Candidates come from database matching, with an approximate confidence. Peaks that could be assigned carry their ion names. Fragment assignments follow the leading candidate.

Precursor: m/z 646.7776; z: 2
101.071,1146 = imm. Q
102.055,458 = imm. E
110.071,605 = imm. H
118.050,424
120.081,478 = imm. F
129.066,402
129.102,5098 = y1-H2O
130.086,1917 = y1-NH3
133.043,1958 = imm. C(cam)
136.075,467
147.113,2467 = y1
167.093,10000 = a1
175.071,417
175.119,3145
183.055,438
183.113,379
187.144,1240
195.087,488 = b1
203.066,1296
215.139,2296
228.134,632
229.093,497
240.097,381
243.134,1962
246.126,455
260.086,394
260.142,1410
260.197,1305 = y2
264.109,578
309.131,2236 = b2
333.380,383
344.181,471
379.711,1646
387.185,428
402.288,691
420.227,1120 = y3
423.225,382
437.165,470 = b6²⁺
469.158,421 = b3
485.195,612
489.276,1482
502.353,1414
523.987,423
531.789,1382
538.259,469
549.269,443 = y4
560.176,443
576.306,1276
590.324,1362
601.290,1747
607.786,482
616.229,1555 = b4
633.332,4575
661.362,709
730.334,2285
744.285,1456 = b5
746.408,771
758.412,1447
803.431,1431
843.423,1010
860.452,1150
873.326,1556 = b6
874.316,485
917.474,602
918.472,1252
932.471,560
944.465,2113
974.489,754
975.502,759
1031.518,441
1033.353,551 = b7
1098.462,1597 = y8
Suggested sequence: (cam)-HNC(cam)FQEC(cam)LK 50%; alternatively H(cam)NC(cam)FQEC(cam)LK 40%
Protein match: Isoleucine--tRNA ligase, cytoplasmic (Iars1, Q8BU30); Residues: 25-33; Species: Mus musculus

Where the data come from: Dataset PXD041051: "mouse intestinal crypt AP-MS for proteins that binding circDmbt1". The sample was taken from Mus musculus. This study looks for mouse intestinal crypt proteins that bind the circular RNA circDmbt1. Crypt protein extracts were pulled down with a biotin-labelled circDmbt1 probe or a control probe and analysed by mass spectrometry. Sample conditions: material: intestinal crypt protein extract; treatment: circDmbt1 RNA probe pull-down; extract: biotin RNA probe pull-down eluate. Protease used: trypsin. MS2 spectra: HCD, acquired on Q Exactive.